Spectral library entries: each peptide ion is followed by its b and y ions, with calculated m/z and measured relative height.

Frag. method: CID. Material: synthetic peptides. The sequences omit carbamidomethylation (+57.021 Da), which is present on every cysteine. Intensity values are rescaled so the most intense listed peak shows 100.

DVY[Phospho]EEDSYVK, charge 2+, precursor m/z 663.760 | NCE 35
215.103	14	b2
246.181	3	y2
409.245	5	y3
458.132	21	b3
496.277	12	y4
556.713	5	y8++
587.175	8	b4
606.247	10	y9++
611.304	24	y5
716.217	5	b5
740.346	20	y6
831.244	5	b6
869.389	33	y7
918.276	3	b7
1081.340	3	b8
1112.418	100	y8
1180.408	8	b9

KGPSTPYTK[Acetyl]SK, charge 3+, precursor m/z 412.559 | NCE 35
147.113	2	y1
234.145	7	y2
236.132	1	b5++
253.153	7	y4++
284.658	9	b6++
334.684	2	y5++
366.190	12	b7++
370.208	3	b4
383.211	100	y6++
404.250	18	y3
433.735	2	y7++
471.256	59	b5
477.251	2	y8++
501.766	3	b9++
505.298	41	y4
525.777	2	y9++
545.282	17	b10++
554.288	5	y10++
568.309	6	b6
668.361	7	y5
731.372	5	b7
765.414	6	y6

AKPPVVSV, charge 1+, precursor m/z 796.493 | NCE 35
493.313	1	b5
500.308	2	y5
592.382	7	b6
597.361	100	y6
679.414	3	b7

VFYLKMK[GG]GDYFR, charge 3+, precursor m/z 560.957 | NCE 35
247.144	7	b2
410.207	2	b3
485.251	1	y3
512.786	2	b7++
515.742	2	y7++
523.292	2	b4
579.790	6	y8++
636.332	7	y9++
657.299	4	y5
717.864	100	y10++
791.398	5	y11++

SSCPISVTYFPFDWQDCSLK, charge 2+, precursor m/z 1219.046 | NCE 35
507.260	2	y4
545.239	4	b5
622.286	2	y5
731.339	5	b7
750.345	3	y6
832.387	3	b8
936.424	12	y7
995.450	8	b9
1051.998	19	y17++
1132.014	5	y18++
1142.519	17	b10
1175.530	2	y19++
1198.520	2	y9
1295.573	100	y10
1386.640	1	b12
1442.641	63	y11
1501.667	3	b13
1605.704	21	y12
1706.752	47	y13
1805.820	6	y14
1815.805	1	b15
1892.852	13	y15
1930.832	2	b16